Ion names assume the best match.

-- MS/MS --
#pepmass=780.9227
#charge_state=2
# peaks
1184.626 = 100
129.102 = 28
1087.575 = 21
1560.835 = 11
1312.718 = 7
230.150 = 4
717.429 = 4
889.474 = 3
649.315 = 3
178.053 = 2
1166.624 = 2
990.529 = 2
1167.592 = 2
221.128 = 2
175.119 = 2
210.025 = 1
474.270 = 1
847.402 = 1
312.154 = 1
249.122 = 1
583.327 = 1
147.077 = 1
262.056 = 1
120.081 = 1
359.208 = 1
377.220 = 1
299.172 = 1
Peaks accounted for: y1 +R (175.12), y6 (717.43), y8 +GD (889.47), y9 +T (990.53), y10 +P (1087.58), y11 +P (1184.63), y12 +K (1312.72), b2 +FT (249.12), b3 +K (377.22), b4 +P (474.27), y11-H2O (1166.62), y11-NH3 (1167.59), b3-H2O (359.21), a2 (221.13), precursor (1560.84), internal-TK (230.15), imm. F (120.08)
Candidates, best first:
1) FTKPPTGDTLSIQR - almost certain, 99%
PTMs: none | Formula: C69H113N19O22 | Calculated monoisotopic mass: 1559.8308 Da | Share of listed intensity explained: 80% | Bonds covered: 7 of 13 | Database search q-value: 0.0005 | Precursor neutral mass: 1559.831 Da | Stretches of unproven order: F1-T2, G7-D8, T9-Q13

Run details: The digestion used trypsin. Peaks come from MaxQuant's processed lists, in which most multiply charged fragments are given as 1+.